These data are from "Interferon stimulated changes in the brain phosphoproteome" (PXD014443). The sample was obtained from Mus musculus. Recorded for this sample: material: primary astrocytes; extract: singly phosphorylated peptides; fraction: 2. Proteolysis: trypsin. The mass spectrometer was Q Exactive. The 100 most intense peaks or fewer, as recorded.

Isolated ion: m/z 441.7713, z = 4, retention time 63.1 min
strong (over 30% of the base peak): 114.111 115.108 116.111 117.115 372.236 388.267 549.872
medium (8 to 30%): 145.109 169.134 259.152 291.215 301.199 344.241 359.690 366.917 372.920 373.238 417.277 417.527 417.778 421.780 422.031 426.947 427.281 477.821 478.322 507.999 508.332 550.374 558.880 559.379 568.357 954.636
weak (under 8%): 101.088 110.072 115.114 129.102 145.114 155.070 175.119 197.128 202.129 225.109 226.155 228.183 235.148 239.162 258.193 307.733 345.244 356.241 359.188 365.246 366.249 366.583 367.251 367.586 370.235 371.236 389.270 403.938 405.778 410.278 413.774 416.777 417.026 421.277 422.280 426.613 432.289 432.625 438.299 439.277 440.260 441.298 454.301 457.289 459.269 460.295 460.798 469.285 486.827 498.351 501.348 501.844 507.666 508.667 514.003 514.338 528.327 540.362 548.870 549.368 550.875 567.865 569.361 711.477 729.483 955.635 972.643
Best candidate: (itraq4)-GGLPVPK(itraq4)K(itraq4)S(ph)PK(itraq4) - almost certain, 99%
Molecular formula: C67[13C]12H139N18[15N]4O20P; Calculated mass: 1763.0558 Da; Mass error: +0.2 ppm; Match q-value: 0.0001; Organism: Mus musculus; Precursor neutral mass: 1763.056 Da; Residues the ladder does not order: P6-K8
Fragment ions: 291.215 y1, 388.267 y2, 202.129 b1, 259.152 b2, 372.236 b3, 469.285 b4, 568.357 b5, 403.938 b8(3+), 457.289 y3-H3PO4, 729.483 y4-H3PO4, 365.246 y4-H3PO4(2+), 501.348 y5-H3PO4(2+), 549.872 y6-H3PO4(2+), 344.241 a3, 540.362 a5, 417.277 prec-H3PO4(4+), 169.134 internal PV-CO, 197.128 internal PV, 145.109 cleaved tag, 114.111 tag reporter, 115.108 tag reporter, 115.114 tag reporter, 116.111 tag reporter, 117.115 tag reporter, 345.244 a3 M+1, 373.238 b3 M+1, 389.270 y2 M+1, 417.527 prec-H3PO4(4+) M+1, 417.778 prec-H3PO4(4+) M+2, 501.844 y5-H3PO4(2+) M+1, 550.374 y6-H3PO4(2+) M+1, 550.875 y6-H3PO4(2+) M+2, 569.361 b5 M+1